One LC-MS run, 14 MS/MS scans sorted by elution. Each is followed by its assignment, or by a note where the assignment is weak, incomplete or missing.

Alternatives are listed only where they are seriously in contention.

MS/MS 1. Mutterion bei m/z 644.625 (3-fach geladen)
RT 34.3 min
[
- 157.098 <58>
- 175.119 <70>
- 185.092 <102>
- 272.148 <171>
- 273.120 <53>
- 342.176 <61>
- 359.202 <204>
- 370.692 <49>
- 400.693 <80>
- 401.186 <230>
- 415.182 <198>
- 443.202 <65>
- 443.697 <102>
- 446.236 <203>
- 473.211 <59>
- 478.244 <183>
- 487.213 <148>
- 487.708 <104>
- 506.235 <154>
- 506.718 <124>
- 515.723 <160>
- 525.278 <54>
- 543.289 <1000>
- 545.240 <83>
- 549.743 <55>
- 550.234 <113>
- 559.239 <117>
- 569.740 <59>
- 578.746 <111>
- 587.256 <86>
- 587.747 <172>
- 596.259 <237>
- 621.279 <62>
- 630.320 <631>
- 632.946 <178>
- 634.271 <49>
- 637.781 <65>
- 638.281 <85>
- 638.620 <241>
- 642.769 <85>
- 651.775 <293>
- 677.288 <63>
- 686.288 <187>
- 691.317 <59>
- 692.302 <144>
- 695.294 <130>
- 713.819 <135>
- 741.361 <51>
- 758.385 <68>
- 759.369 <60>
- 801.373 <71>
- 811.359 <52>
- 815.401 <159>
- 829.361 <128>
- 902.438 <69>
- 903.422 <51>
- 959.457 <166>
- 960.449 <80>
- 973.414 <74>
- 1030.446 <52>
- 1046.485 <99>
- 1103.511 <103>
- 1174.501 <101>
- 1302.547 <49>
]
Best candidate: unidentified
Measured neutral mass: 1930.853 Da

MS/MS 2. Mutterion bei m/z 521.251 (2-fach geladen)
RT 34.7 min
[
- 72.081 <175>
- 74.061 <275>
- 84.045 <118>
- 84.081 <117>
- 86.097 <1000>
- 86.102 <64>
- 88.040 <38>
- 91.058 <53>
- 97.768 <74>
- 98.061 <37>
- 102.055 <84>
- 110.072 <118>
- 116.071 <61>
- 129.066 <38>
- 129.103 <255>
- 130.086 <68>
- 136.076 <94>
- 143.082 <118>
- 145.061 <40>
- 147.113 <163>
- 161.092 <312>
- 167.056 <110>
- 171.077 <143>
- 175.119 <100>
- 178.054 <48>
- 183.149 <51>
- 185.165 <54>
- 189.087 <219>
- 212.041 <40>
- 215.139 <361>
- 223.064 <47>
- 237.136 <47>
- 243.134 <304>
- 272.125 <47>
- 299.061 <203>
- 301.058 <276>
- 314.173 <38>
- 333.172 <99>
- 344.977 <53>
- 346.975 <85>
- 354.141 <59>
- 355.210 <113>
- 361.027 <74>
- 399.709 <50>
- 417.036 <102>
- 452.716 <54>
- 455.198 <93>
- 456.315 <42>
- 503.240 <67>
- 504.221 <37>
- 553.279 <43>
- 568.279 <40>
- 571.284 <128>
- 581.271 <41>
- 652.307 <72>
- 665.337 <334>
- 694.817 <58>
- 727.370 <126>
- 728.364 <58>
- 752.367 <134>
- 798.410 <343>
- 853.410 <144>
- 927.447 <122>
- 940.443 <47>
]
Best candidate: unknown
Measured neutral mass: 1040.487 Da

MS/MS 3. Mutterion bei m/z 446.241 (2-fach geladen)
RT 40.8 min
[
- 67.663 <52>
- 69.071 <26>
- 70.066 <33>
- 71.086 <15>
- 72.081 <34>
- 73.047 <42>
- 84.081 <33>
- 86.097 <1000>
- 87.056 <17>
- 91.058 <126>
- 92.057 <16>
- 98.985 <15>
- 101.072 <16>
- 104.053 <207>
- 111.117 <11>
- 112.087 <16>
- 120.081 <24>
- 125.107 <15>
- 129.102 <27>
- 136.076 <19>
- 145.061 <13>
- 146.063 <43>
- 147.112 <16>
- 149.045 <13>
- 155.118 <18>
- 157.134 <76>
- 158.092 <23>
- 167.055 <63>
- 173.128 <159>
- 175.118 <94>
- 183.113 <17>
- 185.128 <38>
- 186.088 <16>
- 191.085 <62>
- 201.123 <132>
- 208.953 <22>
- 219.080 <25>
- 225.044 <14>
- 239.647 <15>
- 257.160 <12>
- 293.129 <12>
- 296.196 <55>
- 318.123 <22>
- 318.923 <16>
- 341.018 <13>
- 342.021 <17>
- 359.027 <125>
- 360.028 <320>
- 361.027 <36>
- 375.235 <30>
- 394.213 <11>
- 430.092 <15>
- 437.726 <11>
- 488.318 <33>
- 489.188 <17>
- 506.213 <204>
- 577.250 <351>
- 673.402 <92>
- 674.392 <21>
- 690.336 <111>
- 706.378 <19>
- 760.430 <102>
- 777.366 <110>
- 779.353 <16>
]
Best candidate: MSGQITVR
Conf.: moderate
Measured neutral mass: 890.467 Da
Peak assignments:
[
- 67.663 <52> none
- 69.071 <26> none
- 70.066 <33> none
- 71.086 <15> none
- 72.081 <34> imm(V)
- 73.047 <42> none
- 84.081 <33> none
- 86.097 <1000> imm(L/I)
- 87.056 <17> none
- 91.058 <126> none
- 92.057 <16> none
- 98.985 <15> none
- 101.072 <16> imm(Q)
- 104.053 <207> imm(M)
- 111.117 <11> none
- 112.087 <16> imm(R-NH3)
- 120.081 <24> none
- 125.107 <15> none
- 129.102 <27> none
- 136.076 <19> none
- 145.061 <13> none
- 146.063 <43> none
- 147.112 <16> none
- 149.045 <13> none
- 155.118 <18> none
- 157.134 <76> none
- 158.092 <23> y1-NH3
- 167.055 <63> none
- 173.128 <159> none
- 175.118 <94> y1
- 183.113 <17> none
- 185.128 <38> none
- 186.088 <16> none
- 191.085 <62> a2
- 201.123 <132> none
- 208.953 <22> none
- 219.080 <25> b2
- 225.044 <14> none
- 239.647 <15> none
- 257.160 <12> y2-NH3
- 293.129 <12> none
- 296.196 <55> none
- 318.123 <22> none
- 318.923 <16> none
- 341.018 <13> none
- 342.021 <17> none
- 359.027 <125> none
- 360.028 <320> none
- 361.027 <36> none
- 375.235 <30> y3
- 394.213 <11> none
- 430.092 <15> none
- 437.726 <11> prec-NH3 2+
- 488.318 <33> y4
- 489.188 <17> none
- 506.213 <204> none
- 577.250 <351> none
- 673.402 <92> y6
- 674.392 <21> none
- 690.336 <111> none
- 706.378 <19> none
- 760.430 <102> y7
- 777.366 <110> none
- 779.353 <16> none
]
Probable co-eluting peptide: LSIAGNC[Carbamidomethyl]R, charge 2, m/z 445.73; its peaks: b2 201.12, y4 506.21, y5 577.25, y6 690.34, y7 777.37

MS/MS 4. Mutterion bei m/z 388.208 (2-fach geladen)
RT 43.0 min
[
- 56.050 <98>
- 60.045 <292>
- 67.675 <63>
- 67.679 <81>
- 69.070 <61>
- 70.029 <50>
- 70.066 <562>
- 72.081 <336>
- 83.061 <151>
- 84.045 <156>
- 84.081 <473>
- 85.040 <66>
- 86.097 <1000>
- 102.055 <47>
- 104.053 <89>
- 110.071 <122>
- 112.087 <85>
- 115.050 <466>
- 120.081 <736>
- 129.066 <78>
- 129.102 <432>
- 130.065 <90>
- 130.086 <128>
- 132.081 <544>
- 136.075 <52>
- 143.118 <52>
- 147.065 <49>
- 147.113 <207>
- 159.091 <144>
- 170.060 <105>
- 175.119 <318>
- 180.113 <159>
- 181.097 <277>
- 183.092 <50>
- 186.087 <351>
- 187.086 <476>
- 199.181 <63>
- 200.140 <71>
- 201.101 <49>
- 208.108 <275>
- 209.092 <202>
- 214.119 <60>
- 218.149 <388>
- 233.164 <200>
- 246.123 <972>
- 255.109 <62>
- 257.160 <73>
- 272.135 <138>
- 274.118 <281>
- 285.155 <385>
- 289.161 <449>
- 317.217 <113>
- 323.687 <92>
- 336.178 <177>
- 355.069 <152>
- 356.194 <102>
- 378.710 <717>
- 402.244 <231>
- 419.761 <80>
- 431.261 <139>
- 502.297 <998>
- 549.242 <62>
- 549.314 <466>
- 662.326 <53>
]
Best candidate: SWANVAK
Conf.: strong
Formula: C35H54N10O10 | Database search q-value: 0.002 | Measured neutral mass: 774.401 Da
Peak assignments:
[
- 56.050 <98> none
- 60.045 <292> a1
- 67.675 <63> none
- 67.679 <81> none
- 69.070 <61> none
- 70.029 <50> none
- 70.066 <562> none
- 72.081 <336> imm(V)
- 83.061 <151> none
- 84.045 <156> none
- 84.081 <473> imm(K-NH3)
- 85.040 <66> none
- 86.097 <1000> none
- 102.055 <47> none
- 104.053 <89> none
- 110.071 <122> none
- 112.087 <85> none
- 115.050 <466> none
- 120.081 <736> none
- 129.066 <78> none
- 129.102 <432> y1-H2O
- 130.065 <90> none
- 130.086 <128> y1-NH3
- 132.081 <544> none
- 136.075 <52> none
- 143.118 <52> none
- 147.065 <49> none
- 147.113 <207> y1
- 159.091 <144> imm(W)
- 170.060 <105> none
- 175.119 <318> none
- 180.113 <159> none
- 181.097 <277> none
- 183.092 <50> none
- 186.087 <351> none
- 187.086 <476> none
- 199.181 <63> none
- 200.140 <71> y2-H2O
- 201.101 <49> none
- 208.108 <275> none
- 209.092 <202> none
- 214.119 <60> none
- 218.149 <388> y2
- 233.164 <200> none
- 246.123 <972> a2
- 255.109 <62> none
- 257.160 <73> none
- 272.135 <138> none
- 274.118 <281> b2
- 285.155 <385> int. ANV
- 289.161 <449> none
- 317.217 <113> y3
- 323.687 <92> none
- 336.178 <177> y6-NH3 2+
- 355.069 <152> none
- 356.194 <102> int. ANVA
- 378.710 <717> none
- 402.244 <231> none
- 419.761 <80> none
- 431.261 <139> y4
- 502.297 <998> y5
- 549.242 <62> none
- 549.314 <466> none
- 662.326 <53> none
]

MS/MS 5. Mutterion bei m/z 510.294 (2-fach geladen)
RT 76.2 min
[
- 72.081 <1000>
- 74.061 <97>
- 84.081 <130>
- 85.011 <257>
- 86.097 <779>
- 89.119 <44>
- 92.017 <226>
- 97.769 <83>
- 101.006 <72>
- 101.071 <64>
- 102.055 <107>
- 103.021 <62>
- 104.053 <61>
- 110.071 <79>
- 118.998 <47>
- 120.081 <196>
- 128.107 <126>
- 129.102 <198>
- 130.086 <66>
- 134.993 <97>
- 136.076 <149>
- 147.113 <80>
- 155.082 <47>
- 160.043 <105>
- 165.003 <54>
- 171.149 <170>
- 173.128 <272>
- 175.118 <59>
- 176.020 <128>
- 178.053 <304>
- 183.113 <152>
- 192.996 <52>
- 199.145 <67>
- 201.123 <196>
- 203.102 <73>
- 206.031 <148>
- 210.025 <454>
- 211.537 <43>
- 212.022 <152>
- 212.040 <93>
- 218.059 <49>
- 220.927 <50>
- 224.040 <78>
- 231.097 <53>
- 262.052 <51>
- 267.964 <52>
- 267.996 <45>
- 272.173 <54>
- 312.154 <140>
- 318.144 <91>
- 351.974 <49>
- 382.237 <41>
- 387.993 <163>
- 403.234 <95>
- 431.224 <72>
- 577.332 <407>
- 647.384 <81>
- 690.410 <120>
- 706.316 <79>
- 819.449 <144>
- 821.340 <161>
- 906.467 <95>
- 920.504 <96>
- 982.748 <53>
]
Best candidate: VTELPGYIK
Conf.: strong
Formula: C48H78N10O14 | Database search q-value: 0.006 | Measured neutral mass: 1018.573 Da
Peak assignments:
[
- 72.081 <1000> imm(V)
- 74.061 <97> imm(T)
- 84.081 <130> imm(K-NH3)
- 85.011 <257> none
- 86.097 <779> imm(L/I)
- 89.119 <44> none
- 92.017 <226> none
- 97.769 <83> none
- 101.006 <72> none
- 101.071 <64> none
- 102.055 <107> imm(E)
- 103.021 <62> none
- 104.053 <61> none
- 110.071 <79> none
- 118.998 <47> none
- 120.081 <196> none
- 128.107 <126> none
- 129.102 <198> y1-H2O
- 130.086 <66> y1-NH3
- 134.993 <97> none
- 136.076 <149> imm(Y)
- 147.113 <80> y1
- 155.082 <47> int. PG
- 160.043 <105> none
- 165.003 <54> none
- 171.149 <170> none
- 173.128 <272> a2
- 175.118 <59> none
- 176.020 <128> none
- 178.053 <304> none
- 183.113 <152> b2-H2O
- 192.996 <52> none
- 199.145 <67> none
- 201.123 <196> b2
- 203.102 <73> int. TE-CO
- 206.031 <148> none
- 210.025 <454> none
- 211.537 <43> none
- 212.022 <152> none
- 212.040 <93> none
- 218.059 <49> none
- 220.927 <50> none
- 224.040 <78> none
- 231.097 <53> int. TE
- 262.052 <51> none
- 267.964 <52> none
- 267.996 <45> none
- 272.173 <54> none
- 312.154 <140> b3-H2O
- 318.144 <91> int. PGY
- 351.974 <49> none
- 382.237 <41> none
- 387.993 <163> none
- 403.234 <95> none
- 431.224 <72> int. LPGY
- 577.332 <407> y5
- 647.384 <81> none
- 690.410 <120> y6
- 706.316 <79> none
- 819.449 <144> y7
- 821.340 <161> none
- 906.467 <95> none
- 920.504 <96> y8
- 982.748 <53> none
]

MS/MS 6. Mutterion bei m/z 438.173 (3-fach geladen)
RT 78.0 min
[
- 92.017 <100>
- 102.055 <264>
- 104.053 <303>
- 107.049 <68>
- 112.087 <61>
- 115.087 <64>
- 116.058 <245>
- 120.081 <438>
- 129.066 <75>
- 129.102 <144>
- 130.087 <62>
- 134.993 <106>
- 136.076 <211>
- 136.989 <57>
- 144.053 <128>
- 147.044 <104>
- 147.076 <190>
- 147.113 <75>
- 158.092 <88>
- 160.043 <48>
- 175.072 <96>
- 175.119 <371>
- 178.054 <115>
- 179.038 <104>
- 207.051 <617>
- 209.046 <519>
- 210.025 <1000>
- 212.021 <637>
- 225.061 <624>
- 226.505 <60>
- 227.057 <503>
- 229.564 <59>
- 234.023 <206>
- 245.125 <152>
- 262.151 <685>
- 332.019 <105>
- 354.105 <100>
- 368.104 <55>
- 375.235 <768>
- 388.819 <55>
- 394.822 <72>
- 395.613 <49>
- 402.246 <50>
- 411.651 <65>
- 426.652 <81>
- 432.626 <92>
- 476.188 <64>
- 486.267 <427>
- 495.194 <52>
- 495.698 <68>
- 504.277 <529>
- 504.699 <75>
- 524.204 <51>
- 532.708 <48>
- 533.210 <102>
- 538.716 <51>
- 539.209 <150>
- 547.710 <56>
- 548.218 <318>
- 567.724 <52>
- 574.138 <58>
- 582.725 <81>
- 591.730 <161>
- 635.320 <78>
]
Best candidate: none found
Measured neutral mass: 1311.497 Da

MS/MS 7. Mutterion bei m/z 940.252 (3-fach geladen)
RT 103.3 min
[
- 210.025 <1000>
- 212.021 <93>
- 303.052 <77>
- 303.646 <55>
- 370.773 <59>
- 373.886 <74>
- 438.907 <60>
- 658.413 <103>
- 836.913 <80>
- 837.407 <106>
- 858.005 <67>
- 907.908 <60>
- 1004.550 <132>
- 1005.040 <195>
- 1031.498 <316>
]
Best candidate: no reliable match
Measured neutral mass: 2817.734 Da

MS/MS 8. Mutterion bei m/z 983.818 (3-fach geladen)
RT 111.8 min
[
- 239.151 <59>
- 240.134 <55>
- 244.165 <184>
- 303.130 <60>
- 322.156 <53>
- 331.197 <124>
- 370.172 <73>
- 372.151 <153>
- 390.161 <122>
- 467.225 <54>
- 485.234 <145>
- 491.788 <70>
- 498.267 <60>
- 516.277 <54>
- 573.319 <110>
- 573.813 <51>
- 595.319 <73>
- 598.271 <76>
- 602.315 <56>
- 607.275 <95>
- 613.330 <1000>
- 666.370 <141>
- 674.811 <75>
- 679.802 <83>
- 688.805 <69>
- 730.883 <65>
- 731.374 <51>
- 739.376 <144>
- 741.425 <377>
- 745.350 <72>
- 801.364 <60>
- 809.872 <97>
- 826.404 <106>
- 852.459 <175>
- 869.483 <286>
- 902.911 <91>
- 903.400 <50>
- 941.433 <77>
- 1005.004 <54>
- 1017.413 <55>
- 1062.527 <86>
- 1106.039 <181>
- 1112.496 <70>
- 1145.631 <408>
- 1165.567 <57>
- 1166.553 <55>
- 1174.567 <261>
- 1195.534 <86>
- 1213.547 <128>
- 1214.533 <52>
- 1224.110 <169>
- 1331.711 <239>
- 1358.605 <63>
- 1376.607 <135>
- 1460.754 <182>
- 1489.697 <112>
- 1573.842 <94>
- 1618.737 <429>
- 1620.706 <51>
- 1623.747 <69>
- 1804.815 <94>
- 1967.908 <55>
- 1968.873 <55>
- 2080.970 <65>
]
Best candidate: VM[Oxidation]TSLGISLDKDTC[Carbamidomethyl]DAMVSVLNRNHR as its M+1 isotope
Conf.: very weak
Measured neutral mass: 2948.432 Da (M+1 peak)
Peak assignments:
[
- 239.151 <59> none
- 240.134 <55> none
- 244.165 <184> none
- 303.130 <60> none
- 322.156 <53> none
- 331.197 <124> none
- 370.172 <73> none
- 372.151 <153> none
- 390.161 <122> none
- 467.225 <54> none
- 485.234 <145> none
- 491.788 <70> none
- 498.267 <60> none
- 516.277 <54> none
- 573.319 <110> none
- 573.813 <51> none
- 595.319 <73> none
- 598.271 <76> none
- 602.315 <56> none
- 607.275 <95> none
- 613.330 <1000> y10 2+
- 666.370 <141> none
- 674.811 <75> none
- 679.802 <83> none
- 688.805 <69> none
- 730.883 <65> none
- 731.374 <51> none
- 739.376 <144> none
- 741.425 <377> none
- 745.350 <72> none
- 801.364 <60> none
- 809.872 <97> none
- 826.404 <106> none
- 852.459 <175> none
- 869.483 <286> none
- 902.911 <91> none
- 903.400 <50> none
- 941.433 <77> none
- 1005.004 <54> none
- 1017.413 <55> none
- 1062.527 <86> none
- 1106.039 <181> none
- 1112.496 <70> none
- 1145.631 <408> none
- 1165.567 <57> none
- 1166.553 <55> none
- 1174.567 <261> none
- 1195.534 <86> none
- 1213.547 <128> none
- 1214.533 <52> none
- 1224.110 <169> none
- 1331.711 <239> none
- 1358.605 <63> none
- 1376.607 <135> none
- 1460.754 <182> none
- 1489.697 <112> none
- 1573.842 <94> none
- 1618.737 <429> none
- 1620.706 <51> none
- 1623.747 <69> none
- 1804.815 <94> none
- 1967.908 <55> none
- 1968.873 <55> none
- 2080.970 <65> none
]

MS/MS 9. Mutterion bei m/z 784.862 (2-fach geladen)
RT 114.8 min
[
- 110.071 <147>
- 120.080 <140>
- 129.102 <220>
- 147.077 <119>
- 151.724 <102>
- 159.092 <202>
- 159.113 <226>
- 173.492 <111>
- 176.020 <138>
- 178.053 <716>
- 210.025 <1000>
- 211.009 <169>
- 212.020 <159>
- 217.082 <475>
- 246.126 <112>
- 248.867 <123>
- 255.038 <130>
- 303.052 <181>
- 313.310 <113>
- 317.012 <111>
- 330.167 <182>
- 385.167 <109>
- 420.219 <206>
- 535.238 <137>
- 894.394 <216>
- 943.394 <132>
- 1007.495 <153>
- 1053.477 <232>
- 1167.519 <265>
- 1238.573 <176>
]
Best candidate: TDIAC[Carbamidomethyl]LDMLDTGSR as its M+1 isotope
Conf.: strong
Formula: C62H106N18O25S2 | Measured neutral mass: 1567.709 Da (M+1 peak)
Peak assignments:
[
- 110.071 <147> none
- 120.080 <140> none
- 129.102 <220> none
- 147.077 <119> none
- 151.724 <102> none
- 159.092 <202> none
- 159.113 <226> none
- 173.492 <111> none
- 176.020 <138> none
- 178.053 <716> none
- 210.025 <1000> none
- 211.009 <169> none
- 212.020 <159> none
- 217.082 <475> b2
- 246.126 <112> none
- 248.867 <123> none
- 255.038 <130> none
- 303.052 <181> none
- 313.310 <113> none
- 317.012 <111> none
- 330.167 <182> b3
- 385.167 <109> none
- 420.219 <206> y4
- 535.238 <137> y5
- 894.394 <216> y8
- 943.394 <132> none
- 1007.495 <153> y9
- 1053.477 <232> none
- 1167.519 <265> y10
- 1238.573 <176> y11
]

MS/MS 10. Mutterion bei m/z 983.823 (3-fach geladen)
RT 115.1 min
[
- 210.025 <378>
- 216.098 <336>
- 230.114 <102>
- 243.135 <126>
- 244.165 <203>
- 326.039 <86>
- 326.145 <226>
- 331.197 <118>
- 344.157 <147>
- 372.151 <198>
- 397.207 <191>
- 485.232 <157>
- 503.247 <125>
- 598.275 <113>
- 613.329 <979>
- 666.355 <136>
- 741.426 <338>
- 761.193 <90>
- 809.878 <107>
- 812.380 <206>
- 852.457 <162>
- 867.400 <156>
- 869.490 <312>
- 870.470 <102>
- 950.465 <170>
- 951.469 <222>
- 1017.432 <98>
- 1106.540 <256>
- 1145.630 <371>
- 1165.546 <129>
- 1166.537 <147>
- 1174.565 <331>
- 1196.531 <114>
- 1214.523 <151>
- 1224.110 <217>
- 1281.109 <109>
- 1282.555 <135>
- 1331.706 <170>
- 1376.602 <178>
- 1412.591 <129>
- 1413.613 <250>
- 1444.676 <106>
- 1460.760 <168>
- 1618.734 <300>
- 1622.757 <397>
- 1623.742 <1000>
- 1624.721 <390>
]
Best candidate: unassigned
Measured neutral mass: 2948.447 Da

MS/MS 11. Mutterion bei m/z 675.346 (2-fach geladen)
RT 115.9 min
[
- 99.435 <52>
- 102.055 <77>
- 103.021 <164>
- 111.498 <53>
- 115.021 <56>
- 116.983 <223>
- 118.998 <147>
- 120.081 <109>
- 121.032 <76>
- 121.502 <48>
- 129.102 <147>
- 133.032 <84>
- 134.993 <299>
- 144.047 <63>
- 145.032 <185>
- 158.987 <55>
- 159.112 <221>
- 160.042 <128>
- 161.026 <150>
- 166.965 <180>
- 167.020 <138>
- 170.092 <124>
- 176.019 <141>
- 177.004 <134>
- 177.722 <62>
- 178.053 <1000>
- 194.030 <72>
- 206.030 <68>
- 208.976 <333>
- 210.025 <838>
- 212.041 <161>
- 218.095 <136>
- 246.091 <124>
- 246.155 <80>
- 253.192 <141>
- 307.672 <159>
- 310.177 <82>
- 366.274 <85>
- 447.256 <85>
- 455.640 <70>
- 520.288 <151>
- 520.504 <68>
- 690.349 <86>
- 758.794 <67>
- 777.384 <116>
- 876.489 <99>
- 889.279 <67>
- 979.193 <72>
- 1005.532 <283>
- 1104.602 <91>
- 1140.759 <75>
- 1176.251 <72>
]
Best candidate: NMVESLGVPTFR
Conf.: moderate
Measured neutral mass: 1348.677 Da
Peak assignments:
[
- 99.435 <52> none
- 102.055 <77> imm(E)
- 103.021 <164> none
- 111.498 <53> none
- 115.021 <56> none
- 116.983 <223> none
- 118.998 <147> none
- 120.081 <109> imm(F)
- 121.032 <76> none
- 121.502 <48> none
- 129.102 <147> none
- 133.032 <84> none
- 134.993 <299> none
- 144.047 <63> none
- 145.032 <185> none
- 158.987 <55> none
- 159.112 <221> none
- 160.042 <128> none
- 161.026 <150> none
- 166.965 <180> none
- 167.020 <138> none
- 170.092 <124> none
- 176.019 <141> none
- 177.004 <134> none
- 177.722 <62> none
- 178.053 <1000> none
- 194.030 <72> none
- 206.030 <68> none
- 208.976 <333> none
- 210.025 <838> none
- 212.041 <161> none
- 218.095 <136> a2
- 246.091 <124> b2
- 246.155 <80> none
- 253.192 <141> none
- 307.672 <159> none
- 310.177 <82> none
- 366.274 <85> none
- 447.256 <85> none
- 455.640 <70> none
- 520.288 <151> y4
- 520.504 <68> none
- 690.349 <86> none
- 758.794 <67> none
- 777.384 <116> none
- 876.489 <99> y8
- 889.279 <67> none
- 979.193 <72> none
- 1005.532 <283> y9
- 1104.602 <91> y10
- 1140.759 <75> none
- 1176.251 <72> none
]

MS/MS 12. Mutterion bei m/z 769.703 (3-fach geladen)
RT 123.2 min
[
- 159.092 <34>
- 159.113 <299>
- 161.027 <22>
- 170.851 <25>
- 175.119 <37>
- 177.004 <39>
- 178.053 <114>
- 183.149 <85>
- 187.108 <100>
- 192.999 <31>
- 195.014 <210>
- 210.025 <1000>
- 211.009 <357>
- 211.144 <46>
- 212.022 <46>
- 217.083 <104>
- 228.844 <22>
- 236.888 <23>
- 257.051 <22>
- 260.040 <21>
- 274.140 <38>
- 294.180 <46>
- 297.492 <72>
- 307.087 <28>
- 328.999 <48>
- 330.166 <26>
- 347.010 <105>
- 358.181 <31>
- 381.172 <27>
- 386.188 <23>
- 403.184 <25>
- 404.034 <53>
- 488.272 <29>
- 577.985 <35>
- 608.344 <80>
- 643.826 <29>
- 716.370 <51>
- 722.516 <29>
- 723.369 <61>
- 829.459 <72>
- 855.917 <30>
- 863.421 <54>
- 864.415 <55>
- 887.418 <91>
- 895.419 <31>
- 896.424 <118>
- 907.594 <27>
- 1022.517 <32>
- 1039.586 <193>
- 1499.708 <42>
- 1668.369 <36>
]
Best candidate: none found
Measured neutral mass: 2306.087 Da

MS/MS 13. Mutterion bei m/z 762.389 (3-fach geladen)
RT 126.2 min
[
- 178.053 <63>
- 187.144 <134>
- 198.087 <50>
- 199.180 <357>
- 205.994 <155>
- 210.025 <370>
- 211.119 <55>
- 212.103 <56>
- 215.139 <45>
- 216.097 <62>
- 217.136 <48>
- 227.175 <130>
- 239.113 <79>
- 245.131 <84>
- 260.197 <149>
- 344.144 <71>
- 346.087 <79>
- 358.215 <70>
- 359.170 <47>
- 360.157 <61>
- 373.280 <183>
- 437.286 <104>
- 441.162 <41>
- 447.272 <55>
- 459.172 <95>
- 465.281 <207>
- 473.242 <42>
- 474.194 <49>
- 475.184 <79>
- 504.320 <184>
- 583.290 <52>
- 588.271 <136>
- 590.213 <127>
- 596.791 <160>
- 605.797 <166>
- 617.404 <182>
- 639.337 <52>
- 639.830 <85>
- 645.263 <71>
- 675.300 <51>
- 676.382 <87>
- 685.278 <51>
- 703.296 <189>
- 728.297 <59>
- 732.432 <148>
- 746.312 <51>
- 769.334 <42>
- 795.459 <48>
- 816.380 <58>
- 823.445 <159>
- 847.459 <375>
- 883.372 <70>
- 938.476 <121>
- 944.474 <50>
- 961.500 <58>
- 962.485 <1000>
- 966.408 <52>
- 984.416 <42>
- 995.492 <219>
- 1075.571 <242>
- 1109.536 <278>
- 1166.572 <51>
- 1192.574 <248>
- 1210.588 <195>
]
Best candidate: not identified
Measured neutral mass: 2284.145 Da
A peptide near this m/z would explain some peaks: IITHPNFNGNTLDNDIMLIK, charge 3, m/z 761.73; its peaks: b2 227.18, y2 260.20, y3 373.28, b4 465.28, y4 504.32, y5 617.40, b6 676.38, y6 732.43, b7 823.45, y8 961.50

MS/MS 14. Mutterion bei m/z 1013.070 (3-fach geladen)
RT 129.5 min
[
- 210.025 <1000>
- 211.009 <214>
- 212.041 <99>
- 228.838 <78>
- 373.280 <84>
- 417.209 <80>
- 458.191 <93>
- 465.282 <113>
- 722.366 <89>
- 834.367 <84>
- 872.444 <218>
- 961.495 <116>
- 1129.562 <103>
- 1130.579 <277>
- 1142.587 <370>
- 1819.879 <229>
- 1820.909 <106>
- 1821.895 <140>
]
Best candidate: unassigned
Measured neutral mass: 3036.188 Da

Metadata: organism=Arabidopsis thaliana. Immunoprecipitation and mass spectrometry of Pol IV complexes from Arabidopsis flowers. NRPD1-3xFLAG variants (wild type, CYC to AAA, YPMF to AAAA) were expressed in nrpd1-3 mutants to test association with CLSY proteins. Non-transgenic wild type controls were used for CLSY IPs. Conditions of this sample: material: flowers, immunoprecipitated. For digestion, trypsin was used. The instrument in this experiment was Q Exactive.